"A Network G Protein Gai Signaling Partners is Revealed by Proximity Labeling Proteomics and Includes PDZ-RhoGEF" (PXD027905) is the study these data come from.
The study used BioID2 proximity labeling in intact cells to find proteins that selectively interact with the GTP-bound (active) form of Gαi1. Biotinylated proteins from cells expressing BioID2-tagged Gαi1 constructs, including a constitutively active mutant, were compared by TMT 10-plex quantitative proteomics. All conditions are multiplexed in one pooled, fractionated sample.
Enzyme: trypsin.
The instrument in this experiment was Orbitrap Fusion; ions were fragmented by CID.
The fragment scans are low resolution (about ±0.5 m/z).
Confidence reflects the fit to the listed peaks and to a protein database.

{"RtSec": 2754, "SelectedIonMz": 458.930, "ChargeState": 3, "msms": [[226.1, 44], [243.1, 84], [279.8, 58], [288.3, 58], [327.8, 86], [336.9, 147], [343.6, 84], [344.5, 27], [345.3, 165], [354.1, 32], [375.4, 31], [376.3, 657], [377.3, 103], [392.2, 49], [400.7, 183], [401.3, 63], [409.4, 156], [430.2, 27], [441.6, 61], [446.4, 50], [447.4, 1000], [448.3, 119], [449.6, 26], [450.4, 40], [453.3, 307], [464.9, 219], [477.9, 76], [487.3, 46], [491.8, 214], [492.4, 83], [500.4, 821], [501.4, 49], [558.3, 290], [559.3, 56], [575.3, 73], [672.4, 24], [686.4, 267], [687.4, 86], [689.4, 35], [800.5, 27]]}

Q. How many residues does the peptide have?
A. Length: 9 residues.

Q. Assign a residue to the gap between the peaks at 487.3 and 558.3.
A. The gap amounts to 71.0; the matching residue is alanine (A) at residue mass 71.0.

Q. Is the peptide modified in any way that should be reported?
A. Yes: a TMT 6/10/11-plex tag on the N-terminus and a TMT 6/10/11-plex tag on K9.

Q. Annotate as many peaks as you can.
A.
279.8,b(4)(2+)
288.3,y(3)(2+)
343.6,b(5)(2+)
345.3,y(4)(2+)
376.3,y(1)
377.3,y(1) 13C
400.7,b(6)(2+)
409.4,y(5)(2+)
447.4,y(2)
448.3,y(2) 13C
453.3,precursor-H2O(3+)
464.9,b(7)(2+)
487.3,b(3)
491.8,b(8)-H2O(2+) or b(8)-NH3(2+)
500.4,b(8)(2+)
558.3,b(4)
559.3,b(4) 13C
575.3,y(3)
672.4,y(4)-NH3
686.4,b(5)
687.4,b(5) 13C
689.4,y(4)
800.5,b(6)

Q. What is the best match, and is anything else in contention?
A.
1) [+229.1629]-AEGAQNQAK[+229.1629]	99%

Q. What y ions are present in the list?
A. y1, y2, y3, y4 and y5.

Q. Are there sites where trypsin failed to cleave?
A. No missed cleavages.

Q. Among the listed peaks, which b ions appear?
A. b3, b4, b5, b6, b7 and b8.